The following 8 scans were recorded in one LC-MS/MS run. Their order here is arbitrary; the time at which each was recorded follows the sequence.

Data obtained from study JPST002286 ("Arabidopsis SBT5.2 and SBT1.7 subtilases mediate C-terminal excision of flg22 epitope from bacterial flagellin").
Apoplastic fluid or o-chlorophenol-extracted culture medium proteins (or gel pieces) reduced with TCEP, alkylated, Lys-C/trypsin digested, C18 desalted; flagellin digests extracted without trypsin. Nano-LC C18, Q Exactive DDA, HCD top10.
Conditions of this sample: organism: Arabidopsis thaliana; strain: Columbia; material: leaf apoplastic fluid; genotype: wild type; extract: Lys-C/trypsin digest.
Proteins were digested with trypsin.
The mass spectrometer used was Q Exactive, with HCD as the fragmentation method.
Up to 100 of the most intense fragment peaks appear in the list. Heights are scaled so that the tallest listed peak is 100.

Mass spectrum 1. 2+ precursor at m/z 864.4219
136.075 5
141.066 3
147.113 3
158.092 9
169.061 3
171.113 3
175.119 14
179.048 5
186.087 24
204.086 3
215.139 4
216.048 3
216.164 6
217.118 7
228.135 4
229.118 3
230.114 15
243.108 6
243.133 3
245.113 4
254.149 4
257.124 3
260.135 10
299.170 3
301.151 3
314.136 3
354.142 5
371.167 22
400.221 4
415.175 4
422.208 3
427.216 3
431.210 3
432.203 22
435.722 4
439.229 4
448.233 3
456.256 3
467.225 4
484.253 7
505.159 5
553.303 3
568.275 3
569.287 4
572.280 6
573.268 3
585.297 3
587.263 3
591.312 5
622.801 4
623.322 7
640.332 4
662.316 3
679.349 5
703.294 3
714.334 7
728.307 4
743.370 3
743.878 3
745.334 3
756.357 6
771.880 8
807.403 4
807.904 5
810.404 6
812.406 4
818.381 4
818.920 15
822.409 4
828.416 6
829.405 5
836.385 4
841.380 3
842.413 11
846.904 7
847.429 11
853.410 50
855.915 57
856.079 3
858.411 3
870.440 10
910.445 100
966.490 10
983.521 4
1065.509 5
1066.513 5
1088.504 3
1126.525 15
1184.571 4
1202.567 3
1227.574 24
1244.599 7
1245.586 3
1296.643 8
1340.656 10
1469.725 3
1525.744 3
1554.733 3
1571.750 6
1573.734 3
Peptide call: NAGQITC(+57.02)LPGQRPC(+57.02)R, 99%
Labelled peaks: 158.092 (a_2), 169.061 (b_2-17), 175.119 (y_1), 186.087 (b_2), 215.139 (internal-IT), 243.108 (b_3), 257.124 (internal-AGQ), 299.170 (internal-GQI), 354.142 (b_4-17), 371.167 (b_4), 400.221 (internal-GQIT), 415.175 (y_3-17), 432.203 (y_3), 435.722 (y_7^2+), 456.256 (a_5), 467.225 (b_5-17), 484.253 (b_5), 568.275 (b_6-17), 572.280 (y_9^2+), 585.297 (b_6), 622.801 (y_10^2+), 679.349 (y_11^2+), 728.307 (b_7-17), 743.370 (y_12^2+), 743.878 (y_12^2+ 13C), 745.334 (b_7), 756.357 (y_6-17), 771.880 (y_13^2+), 807.403 (y_14^2+), 807.904 (y_14^2+ 13C), 841.380 (b_8-17), 853.410 (y_7-17), 855.915 (p-17^2+), 858.411 (b_8), 870.440 (y_7), 966.490 (y_8-17), 983.521 (y_8), 1126.525 (y_9-17), 1227.574 (y_10-17), 1244.599 (y_10), 1296.643 (b_12), 1340.656 (y_11-17), 1525.744 (y_13-17)
RT: 20.6 min

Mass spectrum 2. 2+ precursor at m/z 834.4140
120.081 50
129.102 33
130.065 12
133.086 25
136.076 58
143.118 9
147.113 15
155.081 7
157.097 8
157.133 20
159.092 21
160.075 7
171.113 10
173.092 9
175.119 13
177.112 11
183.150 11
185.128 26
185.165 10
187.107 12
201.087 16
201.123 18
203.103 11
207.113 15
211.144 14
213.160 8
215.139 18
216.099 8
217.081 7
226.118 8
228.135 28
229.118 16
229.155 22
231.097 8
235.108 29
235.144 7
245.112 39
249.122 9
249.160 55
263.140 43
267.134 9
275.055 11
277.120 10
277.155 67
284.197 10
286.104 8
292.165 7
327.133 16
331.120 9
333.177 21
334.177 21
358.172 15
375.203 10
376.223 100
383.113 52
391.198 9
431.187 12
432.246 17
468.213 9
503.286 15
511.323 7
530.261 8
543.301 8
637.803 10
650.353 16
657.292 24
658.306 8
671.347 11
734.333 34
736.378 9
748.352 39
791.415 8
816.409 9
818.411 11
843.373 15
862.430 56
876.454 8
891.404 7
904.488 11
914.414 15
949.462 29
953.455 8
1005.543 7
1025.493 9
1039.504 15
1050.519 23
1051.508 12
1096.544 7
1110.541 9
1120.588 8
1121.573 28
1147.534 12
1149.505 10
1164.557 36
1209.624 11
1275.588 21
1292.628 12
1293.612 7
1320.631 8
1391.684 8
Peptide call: LYVQNTSPDFAVGEK, 99%
Labelled peaks: 120.081 (imm. F), 129.102 (y_1-18), 136.076 (imm. Y), 147.113 (y_1), 228.135 (internal-AVG), 249.160 (a_2), 277.155 (b_2), 333.177 (y_3), 375.203 (internal-FAVG), 376.223 (b_3), 391.198 (internal-YVQ), 431.187 (internal-QNTS), 432.246 (y_4), 503.286 (y_5), 530.261 (internal-PDFAV), 637.803 (y_12-18^2+), 650.353 (y_6), 748.352 (y_7-17), 862.430 (y_8), 949.462 (y_9), 1050.519 (y_10), 1147.534 (b_10-18), 1164.557 (y_11), 1275.588 (y_12-17), 1292.628 (y_12), 1391.684 (y_13)
RT: 44.1 min

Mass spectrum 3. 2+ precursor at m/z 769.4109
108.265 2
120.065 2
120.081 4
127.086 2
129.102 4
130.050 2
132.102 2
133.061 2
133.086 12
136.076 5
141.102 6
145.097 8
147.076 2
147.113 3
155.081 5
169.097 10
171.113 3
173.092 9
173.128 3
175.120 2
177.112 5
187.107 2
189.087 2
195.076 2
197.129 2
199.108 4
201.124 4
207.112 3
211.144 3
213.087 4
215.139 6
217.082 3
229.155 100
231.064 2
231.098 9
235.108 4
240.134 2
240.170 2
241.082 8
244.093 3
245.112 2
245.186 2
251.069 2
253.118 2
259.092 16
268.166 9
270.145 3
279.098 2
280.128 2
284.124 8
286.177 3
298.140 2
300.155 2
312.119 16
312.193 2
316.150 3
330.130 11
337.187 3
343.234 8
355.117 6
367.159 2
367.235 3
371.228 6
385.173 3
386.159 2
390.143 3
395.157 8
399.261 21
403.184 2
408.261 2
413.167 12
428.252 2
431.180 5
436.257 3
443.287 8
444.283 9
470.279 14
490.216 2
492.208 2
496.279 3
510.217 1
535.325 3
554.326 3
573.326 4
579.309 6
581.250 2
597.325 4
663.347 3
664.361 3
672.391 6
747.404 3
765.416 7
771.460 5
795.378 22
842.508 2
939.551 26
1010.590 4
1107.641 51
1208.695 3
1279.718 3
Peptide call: EEATPAPAVVETPVK, 99%
Labelled peaks: 129.102 (y_1-18), 141.102 (internal-PA-28), 145.097 (internal-AT-28), 147.113 (y_1), 155.081 (internal-AT-18), 169.097 (internal-PA), 171.113 (internal-AV), 173.092 (internal-AT), 197.129 (internal-PV), 199.108 (internal-TP), 229.155 (y_2-17), 231.098 (a_2), 240.134 (internal-APA), 241.082 (b_2-18), 259.092 (b_2), 268.166 (internal-PAV), 270.145 (internal-ATP), 312.119 (b_3-18), 330.130 (b_3), 337.187 (internal-PAPA), 343.234 (y_3), 367.235 (internal-PAVV), 403.184 (a_4), 413.167 (b_4-18), 431.180 (b_4), 436.257 (internal-PAPAV), 444.283 (y_4), 470.279 (y_9^2+), 496.279 (internal-PAVVE), 510.217 (b_5-18), 535.325 (internal-PAPAVV), 554.326 (y_11^2+), 573.326 (y_5), 581.250 (b_6-18), 597.325 (internal-PAVVET), 672.391 (y_6), 771.460 (y_7), 842.508 (y_8), 939.551 (y_9), 1010.590 (y_10), 1107.641 (y_11), 1208.695 (y_12), 1279.718 (y_13)
RT: 30.2 min

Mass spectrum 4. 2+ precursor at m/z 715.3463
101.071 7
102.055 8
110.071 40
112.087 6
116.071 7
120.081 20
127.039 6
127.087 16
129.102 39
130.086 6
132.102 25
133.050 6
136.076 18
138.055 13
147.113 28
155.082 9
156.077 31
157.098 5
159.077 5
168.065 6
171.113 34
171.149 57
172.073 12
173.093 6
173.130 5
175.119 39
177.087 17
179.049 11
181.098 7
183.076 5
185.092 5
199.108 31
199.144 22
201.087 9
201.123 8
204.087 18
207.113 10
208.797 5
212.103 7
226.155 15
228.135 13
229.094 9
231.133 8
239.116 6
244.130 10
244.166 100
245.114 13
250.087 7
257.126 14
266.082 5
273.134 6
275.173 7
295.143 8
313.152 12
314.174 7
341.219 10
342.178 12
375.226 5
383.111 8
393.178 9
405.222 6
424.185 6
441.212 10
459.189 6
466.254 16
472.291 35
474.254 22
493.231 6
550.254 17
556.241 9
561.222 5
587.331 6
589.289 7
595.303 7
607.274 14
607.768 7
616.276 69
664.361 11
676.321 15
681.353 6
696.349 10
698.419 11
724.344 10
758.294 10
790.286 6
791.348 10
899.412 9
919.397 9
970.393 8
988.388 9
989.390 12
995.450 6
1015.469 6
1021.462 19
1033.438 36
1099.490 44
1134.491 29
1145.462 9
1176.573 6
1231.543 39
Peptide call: VVPTNQDSDTEPK, 99%
Labelled peaks: 101.071 (imm. Q), 102.055 (imm. E), 129.102 (y_1-18), 130.086 (y_1-17), 147.113 (y_1), 171.149 (a_2), 199.144 (b_2), 226.155 (y_2-18), 244.166 (y_2), 313.152 (internal-PTN), 441.212 (internal-PTNQ), 474.254 (y_4), 589.289 (y_5), 607.274 (y_11-18^2+), 607.768 (y_11-17^2+), 616.276 (y_11^2+), 676.321 (y_6), 791.348 (y_7), 919.397 (y_8), 1033.438 (y_9), 1134.491 (y_10), 1231.543 (y_11)
RT: 12.3 min

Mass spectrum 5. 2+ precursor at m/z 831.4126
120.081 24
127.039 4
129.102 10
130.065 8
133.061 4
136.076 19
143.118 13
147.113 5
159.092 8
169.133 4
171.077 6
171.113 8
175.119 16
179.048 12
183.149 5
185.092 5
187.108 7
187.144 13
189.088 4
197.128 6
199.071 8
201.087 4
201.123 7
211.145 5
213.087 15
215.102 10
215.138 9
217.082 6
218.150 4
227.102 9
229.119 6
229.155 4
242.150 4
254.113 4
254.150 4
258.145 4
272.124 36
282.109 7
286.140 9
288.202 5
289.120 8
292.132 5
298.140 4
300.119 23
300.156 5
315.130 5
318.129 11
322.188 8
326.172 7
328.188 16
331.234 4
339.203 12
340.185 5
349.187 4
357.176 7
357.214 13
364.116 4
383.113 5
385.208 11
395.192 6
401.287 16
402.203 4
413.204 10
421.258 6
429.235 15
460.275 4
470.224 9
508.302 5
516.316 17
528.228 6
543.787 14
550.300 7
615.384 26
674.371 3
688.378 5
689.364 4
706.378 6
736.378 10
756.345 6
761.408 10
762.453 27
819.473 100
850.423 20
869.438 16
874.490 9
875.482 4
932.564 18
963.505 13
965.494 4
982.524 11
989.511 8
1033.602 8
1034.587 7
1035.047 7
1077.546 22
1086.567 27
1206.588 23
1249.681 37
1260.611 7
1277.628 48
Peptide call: VDGIAENLNWEVFR, 90%
Labelled peaks: 120.081 (imm. F), 159.092 (imm. W), 175.119 (y_1), 187.108 (a_2), 215.102 (b_2), 242.150 (internal-GIA), 254.113 (b_3-18), 272.124 (b_3), 286.140 (internal-DGI), 315.130 (internal-AEN), 322.188 (y_2), 357.176 (internal-ENL), 357.214 (a_4), 385.208 (b_4), 421.258 (y_3), 550.300 (y_4), 736.378 (y_5), 850.423 (y_6), 963.505 (y_7), 1077.546 (y_8), 1206.588 (y_9), 1260.611 (y_10-17), 1277.628 (y_10)
RT: 70.0 min

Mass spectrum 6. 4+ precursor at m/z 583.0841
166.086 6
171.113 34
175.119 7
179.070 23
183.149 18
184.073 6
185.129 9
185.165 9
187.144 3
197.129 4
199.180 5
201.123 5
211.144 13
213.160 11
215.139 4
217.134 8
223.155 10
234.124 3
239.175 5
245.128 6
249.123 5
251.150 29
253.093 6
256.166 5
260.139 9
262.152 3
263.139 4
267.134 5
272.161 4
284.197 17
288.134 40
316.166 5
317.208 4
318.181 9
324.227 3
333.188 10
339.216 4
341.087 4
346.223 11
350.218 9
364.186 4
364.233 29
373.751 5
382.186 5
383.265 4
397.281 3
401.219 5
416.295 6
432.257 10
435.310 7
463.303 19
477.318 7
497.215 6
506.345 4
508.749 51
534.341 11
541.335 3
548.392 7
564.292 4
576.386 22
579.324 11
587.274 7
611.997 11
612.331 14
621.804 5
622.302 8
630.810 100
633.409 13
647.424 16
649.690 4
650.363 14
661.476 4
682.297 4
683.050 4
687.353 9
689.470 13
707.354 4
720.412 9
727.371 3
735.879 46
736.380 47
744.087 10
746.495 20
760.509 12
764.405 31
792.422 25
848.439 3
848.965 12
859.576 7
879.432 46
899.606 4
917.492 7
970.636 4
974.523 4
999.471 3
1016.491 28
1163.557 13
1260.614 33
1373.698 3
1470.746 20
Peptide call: VALVLHLIPLPFHDNAFVASR, 99%
Labelled peaks: 171.113 (b_2), 175.119 (y_1), 183.149 (internal-IP-28), 185.129 (internal-AL), 185.165 (internal-LV-28), 211.144 (internal-IP), 213.160 (internal-LV), 217.134 (internal-PF-28), 223.155 (internal-LH-28), 245.128 (internal-PF), 251.150 (internal-LH), 253.093 (internal-HD), 262.152 (y_2), 284.197 (b_3), 317.208 (b_6^2+), 318.181 (internal-AFV), 324.227 (internal-LIP), 333.188 (y_3), 350.218 (internal-VLH), 364.233 (internal-LHL), 373.751 (b_7^2+), 382.186 (internal-PFH), 383.265 (b_4), 397.281 (internal-ALVL), 432.257 (y_4), 463.303 (internal-LVLH), 477.318 (internal-LHLI), 497.215 (internal-PFHD), 508.749 (y_9^2+), 579.324 (y_5), 611.997 (y_16^3+), 612.331 (y_16^3+ 13C), 621.804 (y_11-18^2+), 622.302 (y_11-17^2+), 630.810 (y_11^2+), 633.409 (b_6), 649.690 (y_17^3+), 650.363 (y_6), 682.297 (internal-PFHDNA), 687.353 (y_12^2+), 707.354 (internal-PLPFHD), 720.412 (y_19^3+), 727.371 (y_13-17^2+), 735.879 (y_13^2+), 736.380 (y_13^2+ 13C), 744.087 (y_20^3+), 746.495 (b_7), 764.405 (y_7), 792.422 (y_14^2+), 848.965 (y_15^2+), 859.576 (b_8), 879.432 (y_8), 917.492 (y_16^2+), 999.471 (y_9-17), 1016.491 (y_9), 1163.557 (y_10), 1260.614 (y_11), 1373.698 (y_12), 1470.746 (y_13)
RT: 76.6 min

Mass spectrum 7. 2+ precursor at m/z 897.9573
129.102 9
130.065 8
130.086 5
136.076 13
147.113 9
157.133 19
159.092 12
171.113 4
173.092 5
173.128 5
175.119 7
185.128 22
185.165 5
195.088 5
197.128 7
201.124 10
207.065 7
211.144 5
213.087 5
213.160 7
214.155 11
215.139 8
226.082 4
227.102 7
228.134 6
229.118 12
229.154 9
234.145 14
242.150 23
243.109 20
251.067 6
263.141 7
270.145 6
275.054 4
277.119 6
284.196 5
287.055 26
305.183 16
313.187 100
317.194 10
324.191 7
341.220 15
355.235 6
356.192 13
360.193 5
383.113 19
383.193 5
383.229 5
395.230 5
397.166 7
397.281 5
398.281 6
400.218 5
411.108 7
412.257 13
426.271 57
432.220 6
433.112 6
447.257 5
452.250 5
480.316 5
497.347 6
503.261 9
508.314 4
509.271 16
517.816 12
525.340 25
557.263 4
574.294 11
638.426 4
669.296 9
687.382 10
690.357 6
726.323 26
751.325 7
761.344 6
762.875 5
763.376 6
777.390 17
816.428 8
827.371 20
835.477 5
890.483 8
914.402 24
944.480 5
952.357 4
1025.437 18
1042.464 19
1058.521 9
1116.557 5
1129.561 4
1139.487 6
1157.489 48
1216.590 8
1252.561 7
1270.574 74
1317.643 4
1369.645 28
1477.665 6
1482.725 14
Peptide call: AIQLVLDQSTGC(+57.02)GFASK, 99%
Labelled peaks: 129.102 (y_1-18), 130.086 (y_1-17), 147.113 (y_1), 157.133 (a_2), 185.128 (b_2), 185.165 (internal-LV-28), 201.124 (internal-LD-28), 213.160 (internal-LV), 214.155 (internal-IQ-28), 229.118 (internal-LD), 234.145 (y_2), 242.150 (internal-IQ), 305.183 (y_3), 313.187 (b_3), 341.220 (internal-QLV), 355.235 (internal-IQL), 426.271 (b_4), 452.250 (y_4), 497.347 (a_5), 508.314 (b_5-17), 509.271 (y_5), 525.340 (b_5), 638.426 (b_6), 669.296 (y_6), 726.323 (y_7), 827.371 (y_8), 914.402 (y_9), 1025.437 (y_10-17), 1042.464 (y_10), 1139.487 (y_11-18), 1157.489 (y_11), 1252.561 (y_12-18), 1270.574 (y_12), 1369.645 (y_13), 1482.725 (y_14)
RT: 53.0 min

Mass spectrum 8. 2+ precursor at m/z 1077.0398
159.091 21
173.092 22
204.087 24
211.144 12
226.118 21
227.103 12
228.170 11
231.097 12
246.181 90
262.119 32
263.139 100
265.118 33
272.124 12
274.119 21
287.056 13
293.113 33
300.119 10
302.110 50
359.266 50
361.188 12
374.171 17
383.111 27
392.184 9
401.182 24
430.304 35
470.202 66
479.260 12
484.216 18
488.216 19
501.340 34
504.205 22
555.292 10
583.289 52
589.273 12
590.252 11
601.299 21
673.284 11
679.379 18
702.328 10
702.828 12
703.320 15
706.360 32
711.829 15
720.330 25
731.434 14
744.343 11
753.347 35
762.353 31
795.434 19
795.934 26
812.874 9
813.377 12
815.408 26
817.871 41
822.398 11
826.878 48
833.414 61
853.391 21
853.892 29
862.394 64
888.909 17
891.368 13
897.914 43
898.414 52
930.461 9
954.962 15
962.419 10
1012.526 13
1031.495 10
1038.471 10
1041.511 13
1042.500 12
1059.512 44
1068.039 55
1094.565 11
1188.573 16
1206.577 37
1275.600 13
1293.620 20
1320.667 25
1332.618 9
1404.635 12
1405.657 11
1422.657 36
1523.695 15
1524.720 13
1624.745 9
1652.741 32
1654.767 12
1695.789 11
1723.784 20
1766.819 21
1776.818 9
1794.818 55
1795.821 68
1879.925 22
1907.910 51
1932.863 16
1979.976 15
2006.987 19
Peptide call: EYVGDRLPEFSETEAALVK, 99%
Labelled peaks: 211.144 (internal-LP), 227.103 (internal-PE), 228.170 (y_2-18), 231.097 (internal-ET), 246.181 (y_2), 263.139 (internal-YV), 265.118 (a_2), 272.124 (internal-VGD), 293.113 (b_2), 359.266 (y_3), 374.171 (b_3-18), 392.184 (b_3), 430.304 (y_4), 501.340 (y_5), 702.328 (b_6-18), 702.828 (b_12-18^2+), 703.320 (b_12-17^2+), 711.829 (b_12^2+), 720.330 (b_6), 731.434 (y_7), 753.347 (b_13-18^2+), 762.353 (b_13^2+), 795.434 (y_14^2+), 795.934 (y_14^2+ 13C), 815.408 (b_7-18), 817.871 (b_14-18^2+), 826.878 (b_14^2+), 833.414 (b_7), 853.391 (b_15-18^2+), 853.892 (b_15-17^2+), 862.394 (b_15^2+), 888.909 (b_16-18^2+), 897.914 (b_16^2+), 898.414 (b_16^2+ 13C), 930.461 (b_8), 1012.526 (y_18^2+), 1041.511 (b_9-18), 1042.500 (b_9-17), 1059.512 (b_9), 1068.039 (p-18^2+), 1094.565 (y_10), 1188.573 (b_10-18), 1206.577 (b_10), 1275.600 (b_11-18), 1293.620 (b_11), 1320.667 (y_12), 1404.635 (b_12-18), 1422.657 (b_12), 1523.695 (b_13), 1624.745 (a_14), 1652.741 (b_14), 1695.789 (a_15), 1723.784 (b_15), 1766.819 (a_16), 1776.818 (b_16-18), 1794.818 (b_16), 1795.821 (b_16 13C), 1907.910 (b_17), 2006.987 (b_18)
RT: 58.6 min